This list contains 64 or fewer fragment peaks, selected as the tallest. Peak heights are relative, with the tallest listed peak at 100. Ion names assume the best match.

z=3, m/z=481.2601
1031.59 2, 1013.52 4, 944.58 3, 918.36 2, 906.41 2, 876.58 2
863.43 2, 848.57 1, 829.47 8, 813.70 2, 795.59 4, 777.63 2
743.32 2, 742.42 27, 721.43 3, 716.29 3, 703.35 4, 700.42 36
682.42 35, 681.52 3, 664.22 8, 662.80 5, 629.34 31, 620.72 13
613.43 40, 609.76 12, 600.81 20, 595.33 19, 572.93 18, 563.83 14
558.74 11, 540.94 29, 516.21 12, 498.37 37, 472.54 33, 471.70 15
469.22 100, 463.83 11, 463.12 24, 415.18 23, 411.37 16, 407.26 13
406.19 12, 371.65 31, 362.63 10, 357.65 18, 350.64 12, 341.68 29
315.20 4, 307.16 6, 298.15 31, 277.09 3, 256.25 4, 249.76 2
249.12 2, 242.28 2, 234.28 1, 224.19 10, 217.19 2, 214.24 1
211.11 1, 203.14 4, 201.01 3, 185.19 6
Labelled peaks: 185.19 -> y1; 298.15 -> y2; 411.37 -> y3; 498.37 -> y4; 249.76 -> y4²⁺; 613.43 -> y5; 307.16 -> y5²⁺; 700.42 -> y6; 350.64 -> y6²⁺; 407.26 -> y7²⁺; 471.70 -> y8²⁺; 609.76 -> y10²⁺; 224.19 -> b2; 315.20 -> b5²⁺; 742.42 -> b6; 371.65 -> b6²⁺; 829.47 -> b7; 415.18 -> b7²⁺; 944.58 -> b8; 1031.59 -> b9; 516.21 -> b9²⁺; 572.93 -> b10²⁺; 595.33 -> y5-H2O; 341.68 -> y6-H2O²⁺; 795.59 -> y7-H2O; 600.81 -> y10-H2O²⁺; 362.63 -> b6-H2O²⁺; 406.19 -> b7-H2O²⁺; 1013.52 -> b9-H2O; 563.83 -> b10-H2O²⁺; 629.34 -> b5 or b11²⁺; 743.32 -> b6 13C
Candidate peptides: {"SK[Label:13C(6)15N(2)]FEELSDSLIR[Label:13C(6)15N(4)]": "99%"}
Modifications: a heavy SILAC label on K2 and a heavy SILAC label on R12
Monoisotopic mass: 1440.7579 Da
Error: +0.4 ppm
Share of listed intensity explained: 60%
Backbone bonds with an ion: 9 of 11
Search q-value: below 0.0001
Taxon: Staphylococcus aureus

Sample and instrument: The biological source of the sample is Staphylococcus aureus subsp. aureus str. Newman. Peptides were generated by digestion with trypsin. Fragment masses are of low resolution, good to about 0.5 m/z.